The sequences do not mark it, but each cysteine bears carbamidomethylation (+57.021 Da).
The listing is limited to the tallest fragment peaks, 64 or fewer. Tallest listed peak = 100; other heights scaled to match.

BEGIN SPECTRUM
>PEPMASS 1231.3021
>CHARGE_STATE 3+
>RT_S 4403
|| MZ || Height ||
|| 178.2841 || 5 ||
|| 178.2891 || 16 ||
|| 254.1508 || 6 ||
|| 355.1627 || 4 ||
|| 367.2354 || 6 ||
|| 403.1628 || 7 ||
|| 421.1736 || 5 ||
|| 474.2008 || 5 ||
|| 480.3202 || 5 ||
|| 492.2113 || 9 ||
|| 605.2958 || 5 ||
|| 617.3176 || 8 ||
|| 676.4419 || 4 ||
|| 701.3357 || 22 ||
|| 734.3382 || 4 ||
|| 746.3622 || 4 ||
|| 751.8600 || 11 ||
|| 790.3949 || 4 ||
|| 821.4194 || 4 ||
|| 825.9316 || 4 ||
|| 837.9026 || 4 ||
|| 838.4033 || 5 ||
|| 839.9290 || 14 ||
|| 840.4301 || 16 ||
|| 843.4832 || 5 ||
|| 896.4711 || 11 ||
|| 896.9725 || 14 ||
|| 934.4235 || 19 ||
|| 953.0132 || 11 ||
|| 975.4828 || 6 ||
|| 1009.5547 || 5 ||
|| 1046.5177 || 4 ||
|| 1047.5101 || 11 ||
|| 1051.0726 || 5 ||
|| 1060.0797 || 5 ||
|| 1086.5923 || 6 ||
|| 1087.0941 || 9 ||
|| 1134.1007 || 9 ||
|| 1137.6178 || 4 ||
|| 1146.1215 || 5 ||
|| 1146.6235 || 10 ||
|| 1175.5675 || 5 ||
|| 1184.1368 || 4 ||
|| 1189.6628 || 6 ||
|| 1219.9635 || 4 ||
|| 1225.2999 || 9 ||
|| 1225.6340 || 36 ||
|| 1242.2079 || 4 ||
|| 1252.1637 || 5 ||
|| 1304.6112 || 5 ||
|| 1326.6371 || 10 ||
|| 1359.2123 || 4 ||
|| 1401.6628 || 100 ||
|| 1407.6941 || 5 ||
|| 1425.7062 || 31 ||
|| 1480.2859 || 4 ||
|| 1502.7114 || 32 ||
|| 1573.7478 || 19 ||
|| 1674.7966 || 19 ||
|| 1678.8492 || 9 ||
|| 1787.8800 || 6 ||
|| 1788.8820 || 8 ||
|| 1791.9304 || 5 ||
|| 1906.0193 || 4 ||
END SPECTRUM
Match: EYQAIEQLAE(me)HVPGVLLLTATPEQLGMESHFAR (highly likely, 90%)
PTMs: methylation on E10
Molecular formula: C165H259N43O51S
Mass error: +3.5 ppm
Matched intensity: 90%
Cleavages seen: 23 of 32
Species: Escherichia coli
Observed mass: 3690.884 Da
Order taken from the database: E1-Q3, Q7-L8, P13-G14, G26-M27, S29-R33
Matched peaks: y5 = 617.3176, y6 = 746.3622, y8 = 934.4235, y9 = 1047.5101, y10 = 1175.5675, y11 = 1304.6112, y12 = 1401.6628, y12++ = 701.3357, y13 = 1502.7114, y13++ = 751.8600, y14 = 1573.7478, y15 = 1674.7966, y15++ = 837.9026, y16 = 1787.8800, y21++ = 1134.1007, y23++ = 1252.1637, y25++ = 1359.2123, b3 = 421.1736, b4 = 492.2113, b5 = 605.2958, b6 = 734.3382, b8 = 975.4828, b9 = 1046.5177, b11 = 1326.6371, b12 = 1425.7062, b14++ = 790.3949, b15 = 1678.8492, b15++ = 839.9290, b16 = 1791.9304, b16++ = 896.4711, b17++ = 953.0132, b18++ = 1009.5547, b19++ = 1060.0797, b21++ = 1146.1215, b3-H2O = 403.1628, b4-H2O = 474.2008, b12-H2O = 1407.6941, b19-H2O++ = 1051.0726, b20-H2O++ = 1086.5923, b20-NH3++ = 1087.0941, b21-NH3++ = 1137.6178, precursor-H2O+++ = 1225.2999, precursor-NH3+++ = 1225.6340, internal VPG = 254.1508, internal PEQ = 355.1627, internal PGVL = 367.2354, internal PGVLL = 480.3202, y15++ iso1 = 838.4033, b15++ iso1 = 840.4301, b16++ iso1 = 896.9725, b21++ iso1 = 1146.6235, y16 iso1 = 1788.8820

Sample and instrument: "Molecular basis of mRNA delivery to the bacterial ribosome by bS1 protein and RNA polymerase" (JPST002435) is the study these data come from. The sample was prepared from Escherichia coli. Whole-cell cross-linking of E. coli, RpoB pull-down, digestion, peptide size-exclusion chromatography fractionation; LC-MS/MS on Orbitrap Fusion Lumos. The protease used was trypsin. Instrument = Orbitrap Fusion Lumos; fragmentation = HCD.